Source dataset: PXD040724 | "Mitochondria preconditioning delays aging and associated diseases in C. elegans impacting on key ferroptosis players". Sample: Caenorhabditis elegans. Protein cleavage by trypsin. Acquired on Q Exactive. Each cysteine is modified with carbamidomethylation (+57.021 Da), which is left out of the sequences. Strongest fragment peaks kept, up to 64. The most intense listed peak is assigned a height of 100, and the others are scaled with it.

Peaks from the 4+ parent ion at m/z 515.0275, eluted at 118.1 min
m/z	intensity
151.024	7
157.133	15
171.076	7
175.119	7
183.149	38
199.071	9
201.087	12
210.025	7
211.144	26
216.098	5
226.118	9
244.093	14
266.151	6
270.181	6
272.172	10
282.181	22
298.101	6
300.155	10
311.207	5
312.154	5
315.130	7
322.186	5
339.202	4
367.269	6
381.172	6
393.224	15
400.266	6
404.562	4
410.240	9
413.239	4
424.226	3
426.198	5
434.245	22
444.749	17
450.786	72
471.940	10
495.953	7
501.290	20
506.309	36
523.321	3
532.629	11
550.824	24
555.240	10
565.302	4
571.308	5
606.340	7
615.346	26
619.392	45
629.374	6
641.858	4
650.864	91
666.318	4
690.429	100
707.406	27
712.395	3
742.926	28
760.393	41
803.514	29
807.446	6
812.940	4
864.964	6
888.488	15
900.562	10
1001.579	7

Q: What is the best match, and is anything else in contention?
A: ESLNEAIAEVLKGSSEKPR, near certain, 99%

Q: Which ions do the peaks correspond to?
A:
650.864,y_12 2+
760.393,y_7
742.926,y_14 2+
707.406,y_13 2+
615.346,y_11 2+
550.824,y_10 2+
434.245,y_12 3+
501.290,y_9 2+
444.749,y_8 2+
888.488,y_8
244.093,int. NE
201.087,int. EA
471.940,y_13 3+
300.155,int. AEV
272.172,y_2
555.240,b_5-H2O
199.071,b_2-H2O
175.119,y_1
315.130,int. NEA
1001.579,y_9
606.340,y_11-H2O 2+
807.446,y_15 2+
400.266,y_3
216.098,int. NE-CO
312.154,b_3-H2O
426.198,b_4-H2O
413.239,int. IAEV
641.858,y_12-H2O 2+
Probable second peptide in the scan: GAPLAIIAFR, charge 2, m/z 514.82; its peaks: b_3 226.118, y_2 322.186, b_4 339.202, y_3 393.224, b_5 410.240, y_4 506.309, b_6 523.321, y_5 619.392, y_6 690.429, y_7 803.514, y_8 900.562